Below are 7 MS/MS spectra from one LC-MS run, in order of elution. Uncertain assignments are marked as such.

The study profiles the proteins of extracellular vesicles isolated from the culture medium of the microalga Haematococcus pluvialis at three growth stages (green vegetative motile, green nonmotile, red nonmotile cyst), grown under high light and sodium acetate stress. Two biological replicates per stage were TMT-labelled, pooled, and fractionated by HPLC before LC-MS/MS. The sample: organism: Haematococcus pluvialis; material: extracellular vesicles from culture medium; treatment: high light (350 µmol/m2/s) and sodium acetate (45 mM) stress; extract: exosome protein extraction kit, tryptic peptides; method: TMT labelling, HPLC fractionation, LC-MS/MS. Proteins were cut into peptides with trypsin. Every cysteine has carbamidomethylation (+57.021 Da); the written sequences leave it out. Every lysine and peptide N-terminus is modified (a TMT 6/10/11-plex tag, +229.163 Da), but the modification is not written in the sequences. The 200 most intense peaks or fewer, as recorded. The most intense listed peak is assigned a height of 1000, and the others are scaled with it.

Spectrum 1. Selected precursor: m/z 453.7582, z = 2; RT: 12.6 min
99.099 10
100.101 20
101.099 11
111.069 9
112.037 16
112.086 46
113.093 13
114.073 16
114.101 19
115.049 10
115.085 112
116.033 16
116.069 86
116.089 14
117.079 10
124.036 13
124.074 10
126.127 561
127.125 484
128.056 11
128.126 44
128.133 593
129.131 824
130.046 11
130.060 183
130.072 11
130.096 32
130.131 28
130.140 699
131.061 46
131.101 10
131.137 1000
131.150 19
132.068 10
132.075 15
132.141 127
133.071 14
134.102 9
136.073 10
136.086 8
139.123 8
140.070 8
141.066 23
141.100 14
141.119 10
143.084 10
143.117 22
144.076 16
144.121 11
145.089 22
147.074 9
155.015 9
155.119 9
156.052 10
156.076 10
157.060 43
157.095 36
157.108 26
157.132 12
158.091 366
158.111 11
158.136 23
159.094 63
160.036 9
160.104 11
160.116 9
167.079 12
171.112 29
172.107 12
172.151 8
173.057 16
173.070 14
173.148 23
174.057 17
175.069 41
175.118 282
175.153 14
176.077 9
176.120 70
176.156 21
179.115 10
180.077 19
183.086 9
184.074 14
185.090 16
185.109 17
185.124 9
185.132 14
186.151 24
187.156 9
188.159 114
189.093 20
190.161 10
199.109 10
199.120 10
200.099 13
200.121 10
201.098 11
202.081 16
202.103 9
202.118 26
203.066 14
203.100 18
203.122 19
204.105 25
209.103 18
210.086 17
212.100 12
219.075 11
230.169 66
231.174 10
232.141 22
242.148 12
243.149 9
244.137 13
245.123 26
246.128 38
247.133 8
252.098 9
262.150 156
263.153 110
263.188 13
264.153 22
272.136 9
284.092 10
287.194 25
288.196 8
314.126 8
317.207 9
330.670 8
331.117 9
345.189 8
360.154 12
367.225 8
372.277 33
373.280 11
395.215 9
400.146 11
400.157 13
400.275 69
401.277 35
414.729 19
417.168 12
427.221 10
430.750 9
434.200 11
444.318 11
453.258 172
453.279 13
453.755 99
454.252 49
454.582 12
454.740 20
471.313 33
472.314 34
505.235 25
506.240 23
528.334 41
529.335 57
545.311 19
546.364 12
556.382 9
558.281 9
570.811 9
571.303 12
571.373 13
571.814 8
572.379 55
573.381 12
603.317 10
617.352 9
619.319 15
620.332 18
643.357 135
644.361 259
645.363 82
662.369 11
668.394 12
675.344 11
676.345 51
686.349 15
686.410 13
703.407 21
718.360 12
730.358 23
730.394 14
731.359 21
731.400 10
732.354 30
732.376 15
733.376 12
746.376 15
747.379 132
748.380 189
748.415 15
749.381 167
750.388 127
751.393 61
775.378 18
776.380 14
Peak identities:
175.12	y1 +R
262.15	y2 +S
434.20	y4 +GD
505.24	y5 +A
287.19	b1 +G
400.28	b2 +L
471.31	b3 +A
528.33	b4 +G
643.36	b5 +D
730.39	b6 +S
157.11	y1-H2O
158.09	y1-NH3
244.14	y2-H2O
245.12	y2-NH3
360.15	y3-NH3
417.17	y4-NH3
372.28	a2
242.15	int. LAG
112.09	imm R-NH3
230.17	whole tag
126.13	reporter ion
127.13	reporter ion
128.13	reporter ion
128.13	reporter ion
129.13	reporter ion
130.13	reporter ion
130.14	reporter ion
131.14	reporter ion
131.15	reporter ion
159.09	y1-NH3 M+1
176.12	y1 M+1
231.17	whole tag M+1
288.20	b1 M+1
373.28	a2 M+1
401.28	b2 M+1
506.24	y5 M+1
529.34	b4 M+1
644.36	b5 M+1
645.36	b5 M+2
731.40	b6 M+1
Assignment: GLAGDSR as its M+2 isotope, good

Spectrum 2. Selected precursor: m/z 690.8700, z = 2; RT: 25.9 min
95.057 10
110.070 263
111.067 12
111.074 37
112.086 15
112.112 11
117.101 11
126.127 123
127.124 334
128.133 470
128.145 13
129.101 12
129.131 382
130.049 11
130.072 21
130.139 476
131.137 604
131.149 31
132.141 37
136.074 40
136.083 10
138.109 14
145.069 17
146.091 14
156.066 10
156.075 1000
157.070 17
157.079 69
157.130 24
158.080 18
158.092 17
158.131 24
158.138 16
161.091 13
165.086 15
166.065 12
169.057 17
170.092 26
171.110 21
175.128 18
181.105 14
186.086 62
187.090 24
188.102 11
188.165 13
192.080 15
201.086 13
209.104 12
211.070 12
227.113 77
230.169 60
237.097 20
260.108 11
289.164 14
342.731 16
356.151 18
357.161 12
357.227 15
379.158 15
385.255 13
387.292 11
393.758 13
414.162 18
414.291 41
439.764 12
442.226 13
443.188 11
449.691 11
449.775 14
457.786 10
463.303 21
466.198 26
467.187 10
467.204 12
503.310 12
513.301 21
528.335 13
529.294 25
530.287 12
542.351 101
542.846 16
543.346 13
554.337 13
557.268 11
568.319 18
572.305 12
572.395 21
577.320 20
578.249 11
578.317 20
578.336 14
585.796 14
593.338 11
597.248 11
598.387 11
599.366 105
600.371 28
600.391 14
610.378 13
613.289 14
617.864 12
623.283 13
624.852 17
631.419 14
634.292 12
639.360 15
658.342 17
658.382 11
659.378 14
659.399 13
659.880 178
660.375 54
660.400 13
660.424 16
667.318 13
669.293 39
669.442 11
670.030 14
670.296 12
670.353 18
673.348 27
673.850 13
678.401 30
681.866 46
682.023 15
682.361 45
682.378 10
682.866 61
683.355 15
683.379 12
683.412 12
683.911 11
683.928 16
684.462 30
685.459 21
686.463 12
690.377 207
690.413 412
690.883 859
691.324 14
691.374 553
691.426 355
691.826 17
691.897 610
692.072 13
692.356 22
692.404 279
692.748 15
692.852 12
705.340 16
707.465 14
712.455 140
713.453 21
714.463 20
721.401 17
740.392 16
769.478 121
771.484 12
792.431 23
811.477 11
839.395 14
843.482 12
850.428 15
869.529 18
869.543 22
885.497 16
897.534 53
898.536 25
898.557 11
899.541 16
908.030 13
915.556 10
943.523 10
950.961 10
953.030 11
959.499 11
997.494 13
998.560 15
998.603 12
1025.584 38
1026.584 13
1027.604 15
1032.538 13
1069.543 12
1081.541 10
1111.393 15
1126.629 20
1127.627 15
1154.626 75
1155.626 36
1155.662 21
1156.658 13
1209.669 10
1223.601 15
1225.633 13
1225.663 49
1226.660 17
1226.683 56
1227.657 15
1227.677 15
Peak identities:
156.08	y1 +H
227.11	y2 +A
356.15	y3 +E
669.29	y6 +GQQ
839.40	y8 +GL
414.29	b2 +AL
542.35	b3 +Q
599.37	b4 +G
712.46	b5 +L
769.48	b6 +G
897.53	b7 +Q
1025.58	b8 +Q
1154.63	b9 +E
1225.66	b10 +A
209.10	y2-H2O
466.20	y4-H2O
467.19	y4-NH3
684.46	a5
1126.63	a9
681.87	precursor-H2O++
158.09	int. QG-CO
171.11	int. GL
186.09	int. QG
201.09	int. EA
443.19	int. GQQE
110.07	imm H
230.17	whole tag
126.13	reporter ion
127.12	reporter ion
128.13	reporter ion
129.13	reporter ion
130.14	reporter ion
131.14	reporter ion
131.15	reporter ion
111.07	imm H M+1
132.14	reporter ion M+1
157.08	y1 M+1
158.08	y1 M+2
467.20	y4-H2O M+1
600.37	b4 M+1
670.30	y6 M+1
685.46	a5 M+1
686.46	a5 M+2
713.45	b5 M+1
898.54	b7 M+1
899.54	b7 M+2
1026.58	b8 M+1
1127.63	a9 M+1
1155.63	b9 M+1
1226.66	b10 M+1
1227.66	b10 M+2
Assignment: ALQGLGQQEAH, firm

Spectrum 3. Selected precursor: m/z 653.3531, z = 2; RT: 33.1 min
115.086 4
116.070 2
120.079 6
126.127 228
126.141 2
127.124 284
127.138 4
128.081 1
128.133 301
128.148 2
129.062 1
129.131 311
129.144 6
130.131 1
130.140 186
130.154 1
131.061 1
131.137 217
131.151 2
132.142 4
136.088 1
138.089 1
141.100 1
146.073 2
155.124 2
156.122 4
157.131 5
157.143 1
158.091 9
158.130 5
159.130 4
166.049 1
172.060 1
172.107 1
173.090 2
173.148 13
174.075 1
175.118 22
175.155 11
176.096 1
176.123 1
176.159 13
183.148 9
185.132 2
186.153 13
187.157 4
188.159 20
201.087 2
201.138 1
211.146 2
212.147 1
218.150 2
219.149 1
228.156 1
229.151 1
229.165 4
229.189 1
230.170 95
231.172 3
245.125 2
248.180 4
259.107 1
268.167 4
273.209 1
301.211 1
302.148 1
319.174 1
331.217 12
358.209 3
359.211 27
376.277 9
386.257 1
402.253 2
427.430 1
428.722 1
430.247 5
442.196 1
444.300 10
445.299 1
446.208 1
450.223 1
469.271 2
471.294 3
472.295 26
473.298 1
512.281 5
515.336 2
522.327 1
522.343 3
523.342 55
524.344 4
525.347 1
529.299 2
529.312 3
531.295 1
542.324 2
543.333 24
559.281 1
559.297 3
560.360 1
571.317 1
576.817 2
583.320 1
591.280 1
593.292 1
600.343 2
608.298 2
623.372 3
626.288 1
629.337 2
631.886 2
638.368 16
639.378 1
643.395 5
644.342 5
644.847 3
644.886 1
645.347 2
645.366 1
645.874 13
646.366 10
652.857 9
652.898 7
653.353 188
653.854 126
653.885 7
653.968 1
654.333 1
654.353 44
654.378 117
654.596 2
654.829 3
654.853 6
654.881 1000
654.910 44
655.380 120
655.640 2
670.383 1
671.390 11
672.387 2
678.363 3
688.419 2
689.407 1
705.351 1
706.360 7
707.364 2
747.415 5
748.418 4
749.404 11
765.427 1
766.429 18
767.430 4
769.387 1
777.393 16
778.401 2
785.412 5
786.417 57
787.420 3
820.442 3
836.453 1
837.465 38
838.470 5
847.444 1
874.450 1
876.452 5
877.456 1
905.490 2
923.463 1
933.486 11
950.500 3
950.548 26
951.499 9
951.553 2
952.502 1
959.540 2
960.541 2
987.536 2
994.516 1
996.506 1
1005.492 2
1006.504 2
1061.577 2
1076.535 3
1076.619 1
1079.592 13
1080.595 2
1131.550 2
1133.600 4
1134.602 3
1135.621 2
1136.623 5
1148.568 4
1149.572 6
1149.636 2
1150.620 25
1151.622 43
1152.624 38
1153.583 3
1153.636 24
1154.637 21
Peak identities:
175.12	y1 +R
319.17	y3 +GS
529.31	y5 +PL
600.34	y6 +A
747.42	y7 +F
876.45	y8 +E
1005.49	y9 +E
301.21	b1 +A
430.25	b2 +E
559.30	b3 +E
706.36	b4 +F
777.39	b5 +A
874.45	b6 +P
987.54	b7 +L
158.09	y1-NH3
245.13	y2-NH3
302.15	y3-NH3
512.28	y5-NH3
583.32	y6-NH3
273.21	a1
402.25	a2
531.30	a3
678.36	a4
749.40	a5
959.54	a7
644.34	precursor-H2O++
653.35	precursor++
120.08	imm F
230.17	whole tag
126.13	reporter ion
127.12	reporter ion
127.14	reporter ion
128.13	reporter ion
129.13	reporter ion
129.14	reporter ion
130.13	reporter ion
130.14	reporter ion
131.14	reporter ion
131.15	reporter ion
176.12	y1 M+1
231.17	whole tag M+1
644.85	precursor-H2O++ M+1
645.35	precursor-H2O++ M+2
653.85	precursor++ M+1
707.36	b4 M+1
748.42	y7 M+1
778.40	b5 M+1
877.46	y8 M+1
960.54	a7 M+1
1006.50	y9 M+1
Assignment: AEEFAPLGSR, good

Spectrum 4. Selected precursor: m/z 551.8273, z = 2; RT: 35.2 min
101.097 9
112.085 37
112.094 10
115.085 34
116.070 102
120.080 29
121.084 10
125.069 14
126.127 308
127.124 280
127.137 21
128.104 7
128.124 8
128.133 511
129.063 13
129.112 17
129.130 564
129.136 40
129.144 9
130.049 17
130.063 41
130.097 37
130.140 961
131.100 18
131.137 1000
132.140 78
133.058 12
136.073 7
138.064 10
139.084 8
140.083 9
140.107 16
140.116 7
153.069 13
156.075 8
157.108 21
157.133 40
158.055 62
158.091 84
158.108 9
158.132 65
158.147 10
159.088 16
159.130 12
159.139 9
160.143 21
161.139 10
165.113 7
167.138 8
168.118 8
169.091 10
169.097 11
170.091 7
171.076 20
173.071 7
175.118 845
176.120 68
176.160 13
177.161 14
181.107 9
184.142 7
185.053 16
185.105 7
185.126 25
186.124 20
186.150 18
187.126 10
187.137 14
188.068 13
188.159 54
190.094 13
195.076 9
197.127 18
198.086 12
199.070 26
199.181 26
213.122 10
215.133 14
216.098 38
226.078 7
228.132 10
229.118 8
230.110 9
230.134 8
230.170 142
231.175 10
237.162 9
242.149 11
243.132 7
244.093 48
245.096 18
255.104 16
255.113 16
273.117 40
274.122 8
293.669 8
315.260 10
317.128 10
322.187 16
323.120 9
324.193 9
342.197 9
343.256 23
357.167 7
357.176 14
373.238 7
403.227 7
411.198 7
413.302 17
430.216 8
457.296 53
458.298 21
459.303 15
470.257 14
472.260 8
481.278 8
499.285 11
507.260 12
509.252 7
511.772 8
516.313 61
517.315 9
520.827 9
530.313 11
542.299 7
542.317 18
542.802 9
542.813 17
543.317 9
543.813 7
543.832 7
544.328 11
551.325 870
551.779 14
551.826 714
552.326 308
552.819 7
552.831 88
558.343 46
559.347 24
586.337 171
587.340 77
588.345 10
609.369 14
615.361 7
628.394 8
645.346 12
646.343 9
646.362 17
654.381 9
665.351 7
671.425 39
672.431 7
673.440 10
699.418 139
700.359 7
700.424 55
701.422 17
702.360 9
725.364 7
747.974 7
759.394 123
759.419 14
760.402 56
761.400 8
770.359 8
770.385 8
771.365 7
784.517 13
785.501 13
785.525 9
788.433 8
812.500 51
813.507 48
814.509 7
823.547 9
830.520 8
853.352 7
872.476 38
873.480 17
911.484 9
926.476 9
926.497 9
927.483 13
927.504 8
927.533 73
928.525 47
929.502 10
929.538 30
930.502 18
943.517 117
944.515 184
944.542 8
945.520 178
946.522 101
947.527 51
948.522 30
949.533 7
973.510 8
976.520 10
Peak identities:
175.12	y1 +R
403.23	y3 +ID
516.31	y4 +I
645.35	y5 +E
759.39	y6 +N
343.26	b1 +I
457.30	b2 +N
586.34	b3 +E
699.42	b4 +I
812.50	b5 +I
927.53	b6 +D
157.11	y1-H2O
158.09	y1-NH3
273.12	y2-NH3
499.29	y4-NH3
315.26	a1
558.34	a3
671.43	a4
542.32	precursor-H2O++
542.80	precursor-NH3++
551.33	precursor++
216.10	int. NE-CO
229.12	int. ID
243.13	int. EI
244.09	int. NE
357.18	int. NEI
470.26	int. NEII
112.09	imm R-NH3
129.11	imm R
230.17	whole tag
126.13	reporter ion
127.12	reporter ion
127.14	reporter ion
128.12	reporter ion
128.13	reporter ion
129.13	reporter ion
129.14	reporter ion
129.14	reporter ion
130.14	reporter ion
131.14	reporter ion
132.14	reporter ion M+1
176.12	y1 M+1
231.18	whole tag M+1
245.10	int. NE M+1
274.12	y2-NH3 M+1
458.30	b2 M+1
517.32	y4 M+1
551.83	precursor++ M+1
552.33	precursor++ M+2
552.83	precursor++ M+3
559.35	a3 M+1
587.34	b3 M+1
588.35	b3 M+2
672.43	a4 M+1
700.42	b4 M+1
701.42	b4 M+2
760.40	y6 M+1
761.40	y6 M+2
813.51	b5 M+1
814.51	b5 M+2
Assignment: INEIIDR as its M+1 isotope, firm

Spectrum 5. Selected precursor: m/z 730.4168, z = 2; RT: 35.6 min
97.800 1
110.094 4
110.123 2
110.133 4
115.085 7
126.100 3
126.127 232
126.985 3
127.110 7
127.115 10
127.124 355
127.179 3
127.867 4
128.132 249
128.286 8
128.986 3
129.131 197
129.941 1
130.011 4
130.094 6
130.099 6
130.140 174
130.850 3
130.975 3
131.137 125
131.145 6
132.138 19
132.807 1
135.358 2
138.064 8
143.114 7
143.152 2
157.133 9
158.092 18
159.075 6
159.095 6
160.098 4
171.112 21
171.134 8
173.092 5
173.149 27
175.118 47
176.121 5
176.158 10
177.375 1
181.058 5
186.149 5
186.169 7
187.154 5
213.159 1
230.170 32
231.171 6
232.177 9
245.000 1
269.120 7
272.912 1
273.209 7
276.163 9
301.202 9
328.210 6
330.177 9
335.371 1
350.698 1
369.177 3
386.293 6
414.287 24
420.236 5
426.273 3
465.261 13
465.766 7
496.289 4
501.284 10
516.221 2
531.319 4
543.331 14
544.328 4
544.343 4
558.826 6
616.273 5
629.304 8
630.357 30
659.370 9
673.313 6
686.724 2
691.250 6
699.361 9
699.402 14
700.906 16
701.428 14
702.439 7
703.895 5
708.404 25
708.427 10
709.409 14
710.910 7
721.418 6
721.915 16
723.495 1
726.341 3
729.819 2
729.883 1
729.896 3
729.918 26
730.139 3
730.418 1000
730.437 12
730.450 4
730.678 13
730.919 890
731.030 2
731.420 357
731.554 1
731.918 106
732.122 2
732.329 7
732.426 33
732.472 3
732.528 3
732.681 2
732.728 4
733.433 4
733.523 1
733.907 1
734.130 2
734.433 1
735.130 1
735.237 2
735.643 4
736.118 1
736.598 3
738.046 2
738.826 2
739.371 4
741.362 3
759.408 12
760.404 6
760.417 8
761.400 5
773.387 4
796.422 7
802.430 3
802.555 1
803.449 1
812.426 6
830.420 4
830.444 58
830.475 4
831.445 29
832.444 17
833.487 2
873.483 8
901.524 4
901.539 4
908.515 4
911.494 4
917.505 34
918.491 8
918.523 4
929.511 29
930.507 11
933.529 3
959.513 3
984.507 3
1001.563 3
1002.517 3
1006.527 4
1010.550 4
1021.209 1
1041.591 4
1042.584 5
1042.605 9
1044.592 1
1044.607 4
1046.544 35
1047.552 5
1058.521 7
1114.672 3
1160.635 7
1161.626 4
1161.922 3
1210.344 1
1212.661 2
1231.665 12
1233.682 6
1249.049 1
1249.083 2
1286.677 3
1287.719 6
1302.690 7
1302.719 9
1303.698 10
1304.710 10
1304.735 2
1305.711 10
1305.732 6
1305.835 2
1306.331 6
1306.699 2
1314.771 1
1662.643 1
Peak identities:
175.12	y1 +R
531.32	y5
699.40	y7 +AP
830.44	y8 +M
1046.54	y10 +ES
301.20	b1 +A
414.29	b2 +I
543.33	b3 +E
630.36	b4 +S
929.51	b7 +MAP
158.09	y1-NH3
812.43	y8-H2O
911.49	b7-H2O
273.21	a1
386.29	a2
230.17	whole tag
126.13	reporter ion
127.12	reporter ion
128.13	reporter ion
129.13	reporter ion
130.14	reporter ion
131.14	reporter ion
131.15	reporter ion
132.14	reporter ion M+1
159.10	y1-NH3 M+1
176.12	y1 M+1
231.17	whole tag M+1
831.45	y8 M+1
832.44	y8 M+2
930.51	b7 M+1
1047.55	y10 M+1
Assignment: AIESMAPGIVSR, good

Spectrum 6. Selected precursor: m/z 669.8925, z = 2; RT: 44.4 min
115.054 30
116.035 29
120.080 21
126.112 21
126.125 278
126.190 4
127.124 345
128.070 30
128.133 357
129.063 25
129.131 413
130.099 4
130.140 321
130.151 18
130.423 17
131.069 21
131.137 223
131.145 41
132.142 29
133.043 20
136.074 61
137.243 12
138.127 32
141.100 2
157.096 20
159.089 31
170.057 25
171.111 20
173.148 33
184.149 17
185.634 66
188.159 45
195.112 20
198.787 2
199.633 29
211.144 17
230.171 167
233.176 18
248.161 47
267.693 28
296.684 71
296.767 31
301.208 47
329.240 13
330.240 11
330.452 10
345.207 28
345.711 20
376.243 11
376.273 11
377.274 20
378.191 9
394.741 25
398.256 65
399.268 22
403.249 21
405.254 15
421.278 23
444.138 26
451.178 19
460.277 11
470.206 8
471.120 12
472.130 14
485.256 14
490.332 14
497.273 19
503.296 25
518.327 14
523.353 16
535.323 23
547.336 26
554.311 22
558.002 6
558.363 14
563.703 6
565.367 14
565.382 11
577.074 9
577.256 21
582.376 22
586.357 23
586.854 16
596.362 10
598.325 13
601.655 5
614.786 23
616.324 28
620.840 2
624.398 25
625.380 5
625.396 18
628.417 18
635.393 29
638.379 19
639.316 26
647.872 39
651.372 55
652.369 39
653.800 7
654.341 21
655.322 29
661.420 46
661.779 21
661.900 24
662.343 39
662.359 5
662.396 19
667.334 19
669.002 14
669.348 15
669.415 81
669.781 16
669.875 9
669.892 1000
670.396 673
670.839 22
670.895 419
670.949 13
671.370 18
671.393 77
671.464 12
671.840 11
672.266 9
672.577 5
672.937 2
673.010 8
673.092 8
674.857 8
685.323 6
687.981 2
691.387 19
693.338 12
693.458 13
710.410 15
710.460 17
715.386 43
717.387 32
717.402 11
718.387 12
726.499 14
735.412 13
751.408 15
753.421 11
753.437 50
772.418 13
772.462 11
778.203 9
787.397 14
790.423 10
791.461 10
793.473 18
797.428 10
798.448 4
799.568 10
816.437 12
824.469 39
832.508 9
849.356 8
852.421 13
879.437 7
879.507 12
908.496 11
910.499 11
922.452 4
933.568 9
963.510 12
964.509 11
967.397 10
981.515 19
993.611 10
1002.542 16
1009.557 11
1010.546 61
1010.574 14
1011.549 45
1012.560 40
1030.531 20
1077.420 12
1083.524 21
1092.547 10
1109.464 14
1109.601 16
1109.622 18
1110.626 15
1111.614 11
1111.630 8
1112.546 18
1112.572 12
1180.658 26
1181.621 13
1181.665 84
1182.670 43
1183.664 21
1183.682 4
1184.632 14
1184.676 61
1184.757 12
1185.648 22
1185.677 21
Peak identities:
376.27	y1 +K
523.35	y2 +F
624.40	y3 +T
753.44	y4 +E
824.47	y5 +A
1010.55	y6 +W
329.24	b1 +V
586.36	b3 +WA
715.39	b4 +E
816.44	b5 +T
963.51	b6 +F
735.41	y4-H2O
497.27	y6-NH3++
798.45	b5-H2O
558.36	a3
669.89	precursor++
120.08	imm F
159.09	imm W
230.17	whole tag
126.13	reporter ion
127.12	reporter ion
128.13	reporter ion
129.13	reporter ion
130.14	reporter ion
131.14	reporter ion
131.15	reporter ion
625.40	y3 M+1
670.40	precursor++ M+1
670.90	precursor++ M+2
671.39	precursor++ M+3
964.51	b6 M+1
1011.55	y6 M+1
1012.56	y6 M+2
Assignment: VWAETFK, tentative

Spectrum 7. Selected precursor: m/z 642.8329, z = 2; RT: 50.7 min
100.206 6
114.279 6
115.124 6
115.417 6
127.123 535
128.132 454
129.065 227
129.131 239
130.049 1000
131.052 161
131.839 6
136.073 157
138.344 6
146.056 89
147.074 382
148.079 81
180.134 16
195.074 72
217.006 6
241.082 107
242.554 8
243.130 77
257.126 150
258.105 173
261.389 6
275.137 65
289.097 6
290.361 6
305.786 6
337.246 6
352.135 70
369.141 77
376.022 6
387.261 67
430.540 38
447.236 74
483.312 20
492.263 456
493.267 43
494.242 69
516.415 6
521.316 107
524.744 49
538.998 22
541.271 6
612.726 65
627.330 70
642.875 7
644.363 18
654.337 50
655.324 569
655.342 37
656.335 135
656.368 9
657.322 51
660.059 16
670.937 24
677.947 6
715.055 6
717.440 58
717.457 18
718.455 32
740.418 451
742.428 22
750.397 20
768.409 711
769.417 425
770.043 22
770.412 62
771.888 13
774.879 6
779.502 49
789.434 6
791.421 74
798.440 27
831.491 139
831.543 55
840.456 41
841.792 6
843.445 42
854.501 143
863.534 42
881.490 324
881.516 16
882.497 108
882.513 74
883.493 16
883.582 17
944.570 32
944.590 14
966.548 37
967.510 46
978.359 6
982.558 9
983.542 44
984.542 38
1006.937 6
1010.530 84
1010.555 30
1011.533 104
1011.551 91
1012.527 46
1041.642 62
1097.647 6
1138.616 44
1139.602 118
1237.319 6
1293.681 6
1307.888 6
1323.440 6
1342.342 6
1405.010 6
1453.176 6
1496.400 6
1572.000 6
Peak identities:
147.07	y1 +Q
275.14	y2 +Q
492.26	b2 +FD
655.32	b3 +Y
768.41	b4 +I
881.49	b5 +L
1010.53	b6 +E
129.07	y1-H2O
258.11	y2-NH3
750.40	b4-H2O
627.33	a3
740.42	a4
136.07	imm Y
127.12	reporter ion
128.13	reporter ion
129.13	reporter ion
148.08	y1 M+1
493.27	b2 M+1
769.42	b4 M+1
882.50	b5 M+1
883.49	b5 M+2
1011.53	b6 M+1
Assignment: FDYILEQQ, firm